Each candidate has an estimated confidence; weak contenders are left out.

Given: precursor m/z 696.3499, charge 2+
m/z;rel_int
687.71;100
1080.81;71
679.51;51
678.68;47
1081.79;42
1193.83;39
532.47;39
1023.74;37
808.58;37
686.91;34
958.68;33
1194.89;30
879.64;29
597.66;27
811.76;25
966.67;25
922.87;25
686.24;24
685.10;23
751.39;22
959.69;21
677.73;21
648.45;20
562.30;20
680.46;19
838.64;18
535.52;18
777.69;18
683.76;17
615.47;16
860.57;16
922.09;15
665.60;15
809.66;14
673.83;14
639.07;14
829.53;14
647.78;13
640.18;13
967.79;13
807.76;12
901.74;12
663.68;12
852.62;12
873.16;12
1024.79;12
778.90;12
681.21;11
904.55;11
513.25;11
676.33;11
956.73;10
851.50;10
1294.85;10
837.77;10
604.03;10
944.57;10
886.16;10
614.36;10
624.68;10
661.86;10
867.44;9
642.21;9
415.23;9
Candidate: PTLGGSAEFPYPR - 99%
Mass error: -2.1 ppm | Observed mass: 1390.685 Da | Order not shown by the fragments: P10-R13
Peaks accounted for:
precursor-H2O^2 687.71
y10 1080.81
y5 679.51
y10 13C 1081.79
y11 1193.83
y4 532.47
y9 1023.74
y6 808.58
y11 13C 1194.89
y7 879.64
y11^2 597.66
y8 966.67
y5 13C 680.46
b9 860.57
y6 13C 809.66
y8 13C 967.79
y9 13C 1024.79
y12 1294.85

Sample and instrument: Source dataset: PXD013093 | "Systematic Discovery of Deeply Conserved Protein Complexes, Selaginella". Sample origin: Selaginella moellendorffii. Conditions of this sample: run type: fraction series; material: green tissue; extract: native protein extract, size exclusion chromatography; fraction: SEC fraction 12. The enzyme used for digestion was trypsin. The mass spectrometer was Orbitrap Fusion Lumos. MS2 resolution: low (0.5 m/z tolerance).